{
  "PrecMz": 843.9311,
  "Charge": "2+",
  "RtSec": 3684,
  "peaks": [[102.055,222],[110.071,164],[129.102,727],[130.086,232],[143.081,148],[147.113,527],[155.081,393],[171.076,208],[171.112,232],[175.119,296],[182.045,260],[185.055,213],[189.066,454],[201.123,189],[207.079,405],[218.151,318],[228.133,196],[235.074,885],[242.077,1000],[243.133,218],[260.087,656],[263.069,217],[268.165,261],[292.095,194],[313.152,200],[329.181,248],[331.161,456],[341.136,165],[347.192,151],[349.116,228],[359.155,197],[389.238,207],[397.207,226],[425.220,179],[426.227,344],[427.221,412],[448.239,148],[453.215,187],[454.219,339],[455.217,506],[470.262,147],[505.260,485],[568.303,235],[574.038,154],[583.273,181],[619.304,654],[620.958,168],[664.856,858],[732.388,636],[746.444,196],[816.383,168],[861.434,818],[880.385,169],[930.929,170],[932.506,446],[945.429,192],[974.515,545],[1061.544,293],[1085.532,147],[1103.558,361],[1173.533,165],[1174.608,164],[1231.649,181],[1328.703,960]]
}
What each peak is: 147.113 y1 +K, 746.444 y7, 932.506 y9 +AD, 1061.544 y10 +E, 1231.649 y12 +GL, 1328.703 y13 +P, 664.856 y13(2+), 260.087 b3 +DSG, 359.155 b4 +V, 129.102 y1-H2O, 130.086 y1-NH3, 185.055 b2-H2O, 242.077 b3-H2O, 331.161 a4, 268.165 internal-PGL, 397.207 internal-PGLE, 583.273 internal-PGLEAD, 102.055 E immonium
Best hit: DSGVPGLEADTTGIQVK
Estimated probability: 0.99
Alternative assignments: none
Modifications: none | Chemical formula: C71H119N19O28 | Precursor error: +0.3 ppm | From protein: EH domain-binding protein 1-like protein 1 (EHBP1L1, Q8N3D4) | Position in protein: 783-799

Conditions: Sample from Homo sapiens. Conditions of this sample: strain: VCaP; material: prostate cancer cell line. Digestion was done with trypsin. Acquisition: HCD on Q Exactive Plus.